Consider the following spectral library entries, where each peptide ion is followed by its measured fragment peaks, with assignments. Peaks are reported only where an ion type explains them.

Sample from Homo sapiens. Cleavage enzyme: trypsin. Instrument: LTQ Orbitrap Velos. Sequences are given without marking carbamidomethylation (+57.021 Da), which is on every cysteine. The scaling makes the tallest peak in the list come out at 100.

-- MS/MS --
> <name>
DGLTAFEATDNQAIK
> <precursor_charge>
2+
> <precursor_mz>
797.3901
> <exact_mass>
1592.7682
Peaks
120.0810/100 [F immonium], 129.1015/16 [y1-H2O], 130.0858/13 [y1-NH3], 147.1121/16 [y1], 173.0552/9 [b2], 258.1452/11 [a3],
286.1396/16 [b3], 314.1473/11 [NQA internal], 331.2318/12 [y3], 348.1531/14 [AFE internal], 369.1771/42 [b4-H2O], 387.1856/9 [b4],
422.2101/13 [y8-NH3²⁺], 429.1742/12 [DNQA internal], 440.2117/11 [b5-H2O], 573.3356/43 [y5], 688.3633/18 [y6], 789.4140/33 [y7],
860.4429/43 [y8], 989.4928/12 [y9], 1136.5707/35 [y10]
ID confidence: 99%